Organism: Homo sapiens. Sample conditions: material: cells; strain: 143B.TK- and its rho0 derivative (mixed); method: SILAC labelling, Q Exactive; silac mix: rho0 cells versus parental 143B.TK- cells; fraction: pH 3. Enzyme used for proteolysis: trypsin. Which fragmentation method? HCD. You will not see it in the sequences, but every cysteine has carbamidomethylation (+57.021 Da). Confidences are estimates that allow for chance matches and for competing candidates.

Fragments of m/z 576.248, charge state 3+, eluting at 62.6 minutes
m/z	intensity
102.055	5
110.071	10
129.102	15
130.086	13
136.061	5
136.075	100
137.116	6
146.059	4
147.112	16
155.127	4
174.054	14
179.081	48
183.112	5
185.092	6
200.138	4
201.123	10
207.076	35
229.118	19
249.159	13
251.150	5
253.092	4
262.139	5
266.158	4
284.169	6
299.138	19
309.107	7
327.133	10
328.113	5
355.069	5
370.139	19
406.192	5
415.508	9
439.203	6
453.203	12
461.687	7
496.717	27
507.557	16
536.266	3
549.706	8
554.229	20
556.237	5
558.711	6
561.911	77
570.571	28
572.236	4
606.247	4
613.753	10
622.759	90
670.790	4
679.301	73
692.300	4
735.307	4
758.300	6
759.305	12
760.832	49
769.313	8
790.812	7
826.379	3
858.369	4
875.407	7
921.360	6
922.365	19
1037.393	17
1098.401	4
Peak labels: 102.055 [immonium E], 110.071 [immonium H], 129.102 [y1-H2O], 130.086 [y1-NH3], 136.075 [immonium Y], 147.112 [y1], 179.081 [a1], 207.076 [b1], 251.150 [LH internal], 253.092 [HD internal], 262.139 [y2], 370.139 [b2], 406.192 [y4], 415.508 [y11³⁺], 439.203 [y8²⁺], 453.203 [y12³⁺], 496.717 [y9²⁺], 507.557 [y13³⁺], 554.229 [y10²⁺], 570.571 [prec-NH3³⁺], 613.753 [y11-H2O²⁺], 622.759 [y11²⁺], 670.790 [y12-NH3²⁺], 679.301 [y12²⁺], 735.307 [b5], 760.832 [y13²⁺], 790.812 [b13²⁺]
Suggested sequence: [Carbamyl]-YYLHDDREGEGSDK, secure
Mods: carbamylation on the N-terminus
Molecular formula: C72H103N21O29
Explained intensity: 65%
Bonds covered: 9 of 13
From protein: Thyroid hormone receptor-associated protein 3 (THRAP3, Q9Y2W1)
Taxon: Homo sapiens
Neutral mass: 1725.722 Da